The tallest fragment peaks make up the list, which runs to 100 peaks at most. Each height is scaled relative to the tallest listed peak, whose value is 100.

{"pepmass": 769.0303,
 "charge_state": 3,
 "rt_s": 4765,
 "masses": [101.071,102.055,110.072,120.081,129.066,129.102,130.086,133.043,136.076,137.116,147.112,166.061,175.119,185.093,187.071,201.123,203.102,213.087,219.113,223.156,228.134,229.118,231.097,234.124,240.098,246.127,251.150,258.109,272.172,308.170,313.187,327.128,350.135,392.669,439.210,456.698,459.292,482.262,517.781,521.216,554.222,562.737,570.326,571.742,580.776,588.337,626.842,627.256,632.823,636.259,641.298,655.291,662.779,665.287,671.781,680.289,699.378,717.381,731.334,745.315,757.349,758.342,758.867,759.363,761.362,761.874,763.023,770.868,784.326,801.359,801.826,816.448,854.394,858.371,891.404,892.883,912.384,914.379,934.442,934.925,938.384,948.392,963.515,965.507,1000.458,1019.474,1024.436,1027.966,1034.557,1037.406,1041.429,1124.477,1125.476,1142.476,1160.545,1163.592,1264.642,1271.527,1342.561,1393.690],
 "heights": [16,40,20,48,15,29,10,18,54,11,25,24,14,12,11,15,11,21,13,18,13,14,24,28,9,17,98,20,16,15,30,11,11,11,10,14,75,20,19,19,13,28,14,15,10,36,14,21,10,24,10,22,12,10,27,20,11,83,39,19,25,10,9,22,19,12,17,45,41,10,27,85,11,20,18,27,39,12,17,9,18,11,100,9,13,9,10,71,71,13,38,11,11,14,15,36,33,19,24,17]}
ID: LHGMSEEQETEAFVEEPSKK
Probability: 99%
Modified residues: none | Precursor mass error: +4.8 ppm | Matched intensity: 71% | Bonds covered: 16 of 19 | Organism: Homo sapiens | Precursor neutral mass: 2304.069 Da | Order taken from the database: S5-E6, P17-K19
Fragment annotation: y1 +K (147.112) | y4 +PSK (459.292) | y5 +E (588.337) | y6 +E (717.381) | y7 +V (816.448) | y8 +F (963.515) | y8++ (482.262) | y9 +A (1034.557) | y9++ (517.781) | y10 +E (1163.592) | y11 +T (1264.642) | y11++ (632.823) | y12 +E (1393.690) | y13++ +Q (761.362) | y18++ (1027.966) | y19+++ +H (731.334) | b2 +LH (251.150) | b3 +G (308.170) | b4 +M (439.210) | b6 +SE (655.291) | b7 +E (784.326) | b7++ (392.669) | b8 +Q (912.384) | b8++ (456.698) | b9 +E (1041.429) | b9++ (521.216) | b10 +T (1142.476) | b10++ (571.742) | b11 +E (1271.527) | b11++ (636.259) | b12 +A (1342.561) | b12++ (671.781) | b13++ +F (745.315) | y1-H2O (129.102) | y1-NH3 (130.086) | y5-H2O (570.326) | y6-H2O (699.378) | b10-H2O (1124.477) | b10-H2O++ (562.737) | b11-H2O++ (627.256) | b12-H2O++ (662.779) | a2 (223.156) | prec-H2O+++ (763.023) | internal PS (185.093) | internal VE-CO (201.123) | internal ET-CO (203.102) | internal ET-H2O (213.087) | internal AF (219.113) | internal VE (229.118) | internal ET (231.097) | internal EQ-H2O (240.098) | internal EQ (258.109) | internal PSK (313.187) | immonium Q (101.071) | immonium E (102.055) | immonium H (110.072) | immonium F (120.081) | b10-H2O isotope (1125.476)

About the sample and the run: The sample analysed here came from Homo sapiens. Sample details: material: prostate tissue, FFPE radical prostatectomy; extract: whole cell protein extract, FASP digest; method: super-SILAC spike-in, SAX fractionation, Q Exactive. Fragmentation type: HCD.